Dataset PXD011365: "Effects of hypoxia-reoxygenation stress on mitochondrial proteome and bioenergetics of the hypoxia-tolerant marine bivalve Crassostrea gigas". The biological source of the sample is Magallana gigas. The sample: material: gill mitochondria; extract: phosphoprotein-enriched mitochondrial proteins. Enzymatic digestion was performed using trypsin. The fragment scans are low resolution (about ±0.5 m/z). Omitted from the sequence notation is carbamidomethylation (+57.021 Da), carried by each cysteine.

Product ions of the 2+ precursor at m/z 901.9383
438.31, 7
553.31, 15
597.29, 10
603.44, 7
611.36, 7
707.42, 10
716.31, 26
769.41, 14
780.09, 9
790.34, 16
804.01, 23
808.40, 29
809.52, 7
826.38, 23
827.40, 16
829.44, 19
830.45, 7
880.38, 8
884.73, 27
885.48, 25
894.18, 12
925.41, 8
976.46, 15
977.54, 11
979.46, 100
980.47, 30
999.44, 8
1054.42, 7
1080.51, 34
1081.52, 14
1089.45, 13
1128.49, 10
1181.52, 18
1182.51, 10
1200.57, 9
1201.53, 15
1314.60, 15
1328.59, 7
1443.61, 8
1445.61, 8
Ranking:
  FDINIFQVSQGDYTR (probable)
Elemental formula: C81H119N21O26
Precursor error: -0.8 ppm
Observed mass: 1801.862 Da
Explained peaks: y7-H2O = 808.40, y7 = 826.38, y10 = 1200.57, y8 = 925.41, b5 = 603.44, y5 = 611.36, y7-H2O 13C = 809.52